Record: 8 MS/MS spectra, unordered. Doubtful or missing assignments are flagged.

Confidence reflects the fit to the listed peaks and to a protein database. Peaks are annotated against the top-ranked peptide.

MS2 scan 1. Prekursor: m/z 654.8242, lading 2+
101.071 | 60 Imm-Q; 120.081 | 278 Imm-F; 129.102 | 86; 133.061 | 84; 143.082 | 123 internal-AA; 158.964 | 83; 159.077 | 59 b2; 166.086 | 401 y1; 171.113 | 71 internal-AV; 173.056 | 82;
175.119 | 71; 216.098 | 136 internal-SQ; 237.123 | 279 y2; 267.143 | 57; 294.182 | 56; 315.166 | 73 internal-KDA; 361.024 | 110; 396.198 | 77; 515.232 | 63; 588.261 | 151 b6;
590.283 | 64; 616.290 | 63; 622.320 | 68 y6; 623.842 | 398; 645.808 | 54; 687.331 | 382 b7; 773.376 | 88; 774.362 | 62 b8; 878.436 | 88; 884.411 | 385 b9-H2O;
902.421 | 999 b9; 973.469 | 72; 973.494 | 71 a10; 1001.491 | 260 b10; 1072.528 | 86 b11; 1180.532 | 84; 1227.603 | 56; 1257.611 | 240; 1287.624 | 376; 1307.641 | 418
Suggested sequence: ASDKDAVSQVAAF
Probability correct: 0.99
Bonds covered: 8 of 12
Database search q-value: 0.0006
Protein: Putative iron/lead transporter (NVIE_013460, A0A060HJ83)
Observed mass: 1307.634 Da
Residues whose order the peaks leave open: A1-S2, D3-A6

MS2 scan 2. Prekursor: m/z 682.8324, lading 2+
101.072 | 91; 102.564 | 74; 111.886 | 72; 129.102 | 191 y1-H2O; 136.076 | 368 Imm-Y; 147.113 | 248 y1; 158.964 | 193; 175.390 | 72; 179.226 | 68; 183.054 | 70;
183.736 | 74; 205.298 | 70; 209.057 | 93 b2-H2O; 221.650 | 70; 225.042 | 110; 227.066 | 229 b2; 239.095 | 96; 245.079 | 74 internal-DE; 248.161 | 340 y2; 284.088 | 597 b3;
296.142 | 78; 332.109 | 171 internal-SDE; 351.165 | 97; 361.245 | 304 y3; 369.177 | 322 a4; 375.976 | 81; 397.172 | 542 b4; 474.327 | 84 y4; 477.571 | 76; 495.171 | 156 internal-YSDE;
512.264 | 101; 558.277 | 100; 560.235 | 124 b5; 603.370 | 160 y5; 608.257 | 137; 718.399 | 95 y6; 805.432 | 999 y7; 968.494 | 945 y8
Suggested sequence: EN(-nh3)GLYSDEILTK
Probability correct: 0.75
Alternative assignments: other - 0.25
Observed mass: 1363.650 Da

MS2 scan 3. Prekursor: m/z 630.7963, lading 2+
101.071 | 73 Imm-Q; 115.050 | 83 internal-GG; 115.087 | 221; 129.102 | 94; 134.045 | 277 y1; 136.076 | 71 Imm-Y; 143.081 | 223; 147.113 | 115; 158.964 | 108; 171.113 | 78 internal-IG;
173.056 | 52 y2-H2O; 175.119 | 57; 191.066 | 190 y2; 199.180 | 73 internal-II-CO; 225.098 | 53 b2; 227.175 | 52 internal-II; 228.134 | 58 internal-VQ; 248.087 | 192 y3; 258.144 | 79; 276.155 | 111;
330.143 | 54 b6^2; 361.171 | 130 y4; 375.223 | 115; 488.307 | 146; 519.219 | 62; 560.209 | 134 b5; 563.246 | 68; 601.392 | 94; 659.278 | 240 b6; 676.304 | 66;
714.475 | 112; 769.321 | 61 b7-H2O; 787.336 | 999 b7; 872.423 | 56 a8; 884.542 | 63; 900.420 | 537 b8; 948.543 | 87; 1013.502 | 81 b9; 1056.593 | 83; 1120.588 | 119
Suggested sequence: SHGYDVQIIGGD
Probability correct: 0.99
Bonds covered: 8 of 11
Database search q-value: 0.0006
Protein: ABC uptake transporter, substrate-binding protein (NVIE_028050, A0A060HUG7)
Observed mass: 1259.578 Da
Residues whose order the peaks leave open: S1-H2, G3-D5

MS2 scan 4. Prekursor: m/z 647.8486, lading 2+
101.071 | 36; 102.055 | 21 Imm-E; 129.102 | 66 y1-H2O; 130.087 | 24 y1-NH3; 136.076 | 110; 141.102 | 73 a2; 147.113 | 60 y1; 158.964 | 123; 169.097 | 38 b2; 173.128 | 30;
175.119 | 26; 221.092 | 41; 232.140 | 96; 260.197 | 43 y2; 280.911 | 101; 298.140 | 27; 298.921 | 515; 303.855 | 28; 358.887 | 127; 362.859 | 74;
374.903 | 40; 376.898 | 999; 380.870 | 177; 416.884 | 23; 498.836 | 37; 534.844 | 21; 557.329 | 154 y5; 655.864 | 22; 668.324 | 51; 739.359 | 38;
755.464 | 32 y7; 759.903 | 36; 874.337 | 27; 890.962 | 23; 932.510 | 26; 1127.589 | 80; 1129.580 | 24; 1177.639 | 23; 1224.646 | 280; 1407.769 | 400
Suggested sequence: APNGAEVVPAEIK
Probability correct: 0.65
Alternative assignments: other - 0.35
Observed mass: 1293.683 Da

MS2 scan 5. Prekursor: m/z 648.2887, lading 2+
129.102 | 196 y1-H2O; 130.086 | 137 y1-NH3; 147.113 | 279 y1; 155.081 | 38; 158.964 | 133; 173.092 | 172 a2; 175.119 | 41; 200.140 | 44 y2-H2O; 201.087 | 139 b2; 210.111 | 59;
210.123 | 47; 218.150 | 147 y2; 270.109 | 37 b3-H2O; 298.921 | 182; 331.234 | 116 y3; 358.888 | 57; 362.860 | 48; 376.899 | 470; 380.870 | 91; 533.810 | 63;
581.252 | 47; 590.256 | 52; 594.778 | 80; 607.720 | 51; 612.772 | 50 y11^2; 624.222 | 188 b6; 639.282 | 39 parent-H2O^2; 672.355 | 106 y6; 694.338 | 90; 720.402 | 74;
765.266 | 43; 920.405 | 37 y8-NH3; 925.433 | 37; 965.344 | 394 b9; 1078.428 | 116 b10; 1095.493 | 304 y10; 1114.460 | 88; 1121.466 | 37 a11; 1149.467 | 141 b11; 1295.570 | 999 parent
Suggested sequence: AESAQDPEDLAK with a sodium ion in place of a proton (+21.982 Da); the site is not settled
Probability correct: 0.90
Protein: Uncharacterized protein (NVIE_022400, A0A060HSR2)
Observed mass: 1294.563 Da

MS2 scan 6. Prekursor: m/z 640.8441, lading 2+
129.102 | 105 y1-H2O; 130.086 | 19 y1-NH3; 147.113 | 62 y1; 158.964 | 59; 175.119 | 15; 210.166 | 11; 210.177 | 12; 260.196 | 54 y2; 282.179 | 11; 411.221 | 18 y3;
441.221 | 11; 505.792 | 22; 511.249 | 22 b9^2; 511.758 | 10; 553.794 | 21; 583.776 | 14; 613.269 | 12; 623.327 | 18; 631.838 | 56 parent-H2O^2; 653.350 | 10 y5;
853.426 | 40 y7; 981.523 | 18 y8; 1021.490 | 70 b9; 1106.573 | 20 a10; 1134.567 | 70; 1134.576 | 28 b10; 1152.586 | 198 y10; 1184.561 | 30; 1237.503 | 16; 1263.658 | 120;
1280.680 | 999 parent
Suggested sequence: KGNKAEIEELK plus a sodium ion in place of a proton (+21.982 Da), site not determined
Probability correct: 0.90
Protein: Putative membrane protein (NVIE_013870, A0A060HPZ7)
Observed mass: 1279.674 Da

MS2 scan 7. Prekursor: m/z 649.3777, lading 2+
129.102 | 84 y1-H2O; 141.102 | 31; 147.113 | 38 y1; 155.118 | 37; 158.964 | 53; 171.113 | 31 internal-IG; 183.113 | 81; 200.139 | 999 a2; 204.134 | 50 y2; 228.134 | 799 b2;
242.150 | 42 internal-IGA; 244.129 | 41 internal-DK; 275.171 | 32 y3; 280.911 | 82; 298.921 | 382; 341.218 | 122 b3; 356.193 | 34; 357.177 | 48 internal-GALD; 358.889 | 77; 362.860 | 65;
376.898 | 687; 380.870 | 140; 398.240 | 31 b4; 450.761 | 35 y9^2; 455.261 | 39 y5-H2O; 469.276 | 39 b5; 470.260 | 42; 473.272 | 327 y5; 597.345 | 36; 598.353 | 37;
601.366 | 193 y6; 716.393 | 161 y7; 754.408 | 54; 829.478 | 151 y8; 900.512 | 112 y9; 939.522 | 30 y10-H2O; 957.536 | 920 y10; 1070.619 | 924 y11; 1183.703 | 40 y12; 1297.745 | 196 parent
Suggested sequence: NIIGALDKPTAGK
Probability correct: 0.99
Bonds covered: 11 of 12
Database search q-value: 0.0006
Protein: ABC efflux transporter, ATP-binding protein (NVIE_028580, A0A060HVQ3)
Observed mass: 1296.741 Da
Residues whose order the peaks leave open: P9-T10

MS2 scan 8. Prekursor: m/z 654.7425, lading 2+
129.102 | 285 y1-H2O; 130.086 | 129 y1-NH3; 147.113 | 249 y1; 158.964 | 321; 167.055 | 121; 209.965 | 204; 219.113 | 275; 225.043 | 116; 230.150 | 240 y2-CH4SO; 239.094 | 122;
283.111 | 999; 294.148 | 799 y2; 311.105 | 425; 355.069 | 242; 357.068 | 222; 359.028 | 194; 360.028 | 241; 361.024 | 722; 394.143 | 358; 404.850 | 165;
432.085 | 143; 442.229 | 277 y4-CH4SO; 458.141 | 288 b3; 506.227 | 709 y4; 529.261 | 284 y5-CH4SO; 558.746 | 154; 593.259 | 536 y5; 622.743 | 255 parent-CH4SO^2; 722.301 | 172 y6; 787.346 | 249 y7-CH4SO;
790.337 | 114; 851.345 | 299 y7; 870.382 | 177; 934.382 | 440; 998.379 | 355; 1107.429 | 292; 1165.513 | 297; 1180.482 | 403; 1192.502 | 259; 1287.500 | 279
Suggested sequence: MYM(diox)EESPDM(ox)K
Probability correct: 0.70
Alternative assignments: M(diox)YMEESPDM(ox)K - 0.15
The doubt is over which residue is modified.
Protein: NADH-quinone oxidoreductase subunit N (nuoN, A0A060HFK6)
Observed mass: 1307.470 Da

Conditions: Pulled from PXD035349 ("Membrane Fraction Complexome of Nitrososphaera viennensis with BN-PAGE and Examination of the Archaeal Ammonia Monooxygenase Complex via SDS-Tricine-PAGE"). Sample origin: Nitrososphaera viennensis EN76. Proteins were cut into peptides with trypsin. Acquired on Q Exactive HF. Multiply charged fragments may be listed at their singly charged m/z, since the data were charge-deconvoluted.